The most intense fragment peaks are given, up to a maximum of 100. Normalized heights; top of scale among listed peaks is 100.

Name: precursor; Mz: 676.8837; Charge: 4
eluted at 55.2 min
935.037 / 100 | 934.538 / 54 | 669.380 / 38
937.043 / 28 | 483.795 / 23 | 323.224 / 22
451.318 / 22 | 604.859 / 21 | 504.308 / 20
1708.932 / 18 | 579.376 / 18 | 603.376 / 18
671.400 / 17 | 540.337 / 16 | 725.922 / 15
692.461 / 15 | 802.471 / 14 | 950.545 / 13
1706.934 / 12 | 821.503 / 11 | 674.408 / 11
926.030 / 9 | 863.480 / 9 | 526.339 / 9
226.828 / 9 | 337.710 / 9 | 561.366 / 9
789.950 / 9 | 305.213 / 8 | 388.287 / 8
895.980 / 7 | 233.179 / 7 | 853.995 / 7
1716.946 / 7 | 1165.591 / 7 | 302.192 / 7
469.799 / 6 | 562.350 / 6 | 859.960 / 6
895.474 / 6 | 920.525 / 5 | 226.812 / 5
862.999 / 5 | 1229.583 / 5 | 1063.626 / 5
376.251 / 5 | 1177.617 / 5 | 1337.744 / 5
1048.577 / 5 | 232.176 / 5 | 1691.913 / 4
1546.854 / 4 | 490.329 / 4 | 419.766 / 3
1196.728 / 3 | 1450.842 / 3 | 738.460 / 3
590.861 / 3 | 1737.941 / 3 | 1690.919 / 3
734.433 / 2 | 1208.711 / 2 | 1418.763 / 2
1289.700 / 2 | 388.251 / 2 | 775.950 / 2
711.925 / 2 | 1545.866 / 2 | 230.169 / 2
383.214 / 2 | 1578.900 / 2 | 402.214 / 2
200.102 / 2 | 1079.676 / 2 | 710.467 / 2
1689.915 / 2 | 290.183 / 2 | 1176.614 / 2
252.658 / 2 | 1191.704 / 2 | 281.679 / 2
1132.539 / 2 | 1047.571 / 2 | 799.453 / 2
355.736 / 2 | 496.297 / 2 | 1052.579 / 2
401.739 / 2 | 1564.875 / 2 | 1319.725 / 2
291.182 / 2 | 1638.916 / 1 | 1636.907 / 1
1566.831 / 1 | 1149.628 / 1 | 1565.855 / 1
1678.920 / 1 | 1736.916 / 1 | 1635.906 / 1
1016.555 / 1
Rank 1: (+304.21)-AQVAQIAGK(+304.21)PSSEVSM(+15.99)IHAR (0.90)
Modified residues: a TMTpro tag on the N-terminus, a TMTpro tag on K9 and oxidation on M16 | Precursor mass error: +2.6 ppm | Share of listed intensity explained: 17% | Backbone bonds with an ion: 11 of 19 | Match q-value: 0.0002 | Neutral mass: 2703.506 Da | Order taken from the database: G8-K9, S11-M16, H18-R20
Assignments:
305.213  intact tag
376.251  b1
383.214  y3
496.297  y4
504.308  b2
603.376  b3
674.408  b4
738.460  b9^2+
802.471  b5
821.503  b11-H2O^2+
859.960  y13^2+
863.480  y14-CH4SO^2+
895.474  y14^2+
895.980  y14^2+ isotope
1132.539  y10
1165.591  y11-CH4SO
1229.583  y11

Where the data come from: Proteolysis: trypsin. MS used: Orbitrap Fusion Lumos.